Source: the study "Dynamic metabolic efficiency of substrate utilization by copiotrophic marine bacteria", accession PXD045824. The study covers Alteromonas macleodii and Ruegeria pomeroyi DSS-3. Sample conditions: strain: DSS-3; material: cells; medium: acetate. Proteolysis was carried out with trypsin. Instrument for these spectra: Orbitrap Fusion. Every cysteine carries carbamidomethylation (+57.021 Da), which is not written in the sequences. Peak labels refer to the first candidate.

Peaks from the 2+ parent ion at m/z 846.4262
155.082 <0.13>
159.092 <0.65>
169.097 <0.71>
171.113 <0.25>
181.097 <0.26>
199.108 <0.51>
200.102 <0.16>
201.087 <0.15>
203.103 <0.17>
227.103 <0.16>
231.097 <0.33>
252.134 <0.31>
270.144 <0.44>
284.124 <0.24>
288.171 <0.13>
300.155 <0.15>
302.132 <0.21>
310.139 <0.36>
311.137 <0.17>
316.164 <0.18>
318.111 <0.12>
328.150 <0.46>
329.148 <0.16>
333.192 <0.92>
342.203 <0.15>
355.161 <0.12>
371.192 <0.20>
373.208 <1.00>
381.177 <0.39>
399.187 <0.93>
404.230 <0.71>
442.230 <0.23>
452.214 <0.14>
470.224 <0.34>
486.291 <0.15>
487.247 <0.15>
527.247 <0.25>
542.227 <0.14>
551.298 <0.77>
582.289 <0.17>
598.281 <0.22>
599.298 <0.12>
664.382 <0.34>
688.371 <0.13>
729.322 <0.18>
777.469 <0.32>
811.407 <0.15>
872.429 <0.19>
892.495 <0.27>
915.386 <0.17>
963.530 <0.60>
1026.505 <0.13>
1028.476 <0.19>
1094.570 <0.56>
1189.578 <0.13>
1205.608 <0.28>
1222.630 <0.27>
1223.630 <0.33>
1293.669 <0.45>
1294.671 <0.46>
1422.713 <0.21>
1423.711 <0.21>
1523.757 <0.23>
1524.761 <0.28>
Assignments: [(333.192, "y2 +WK"), (404.230, "y3 +A"), (551.298, "y4 +F"), (664.382, "y5 +L"), (777.469, "y6 +L"), (892.495, "y7 +D"), (963.530, "y8 +A"), (1094.570, "y9 +M"), (1222.630, "y10 +Q"), (1293.669, "y11 +A"), (1422.713, "y12 +E"), (1523.757, "y13 +T"), (169.097, "b2 +AP"), (270.144, "b3 +T"), (399.187, "b4 +E"), (470.224, "b5 +A"), (598.281, "b6 +Q"), (729.322, "b7 +M"), (915.386, "b9 +AD"), (1028.476, "b10 +L"), (316.164, "y2-NH3"), (1205.608, "y10-NH3"), (252.134, "b3-H2O"), (381.177, "b4-H2O"), (452.214, "b5-H2O"), (371.192, "a4"), (442.230, "a5"), (171.113, "internal PT-CO"), (181.097, "internal PT-H2O"), (199.108, "internal PT"), (200.102, "internal AQ"), (201.087, "internal EA"), (203.103, "internal TE-CO"), (231.097, "internal TE"), (300.155, "internal ADL"), (310.139, "internal PTE-H2O"), (311.137, "internal EAQ-H2O"), (318.111, "internal MAD"), (328.150, "internal PTE"), (329.148, "internal EAQ"), (342.203, "internal DLL"), (527.247, "internal PTEAQ"), (159.092, "immonium W"), (1223.630, "y10 13C"), (1294.671, "y11 13C"), (1423.711, "y12 13C"), (1524.761, "y13 13C")]
Sequence: APTEAQMADLLFAWK (confident)
PTMs: none; Theoretical neutral mass: 1690.8389 Da; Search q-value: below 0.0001; Protein match: Bifunctional purine biosynthesis protein PurH (purH, Q5LN38); Residues: 401-415; Protein's organism: Ruegeria pomeroyi; Observed mass: 1690.838 Da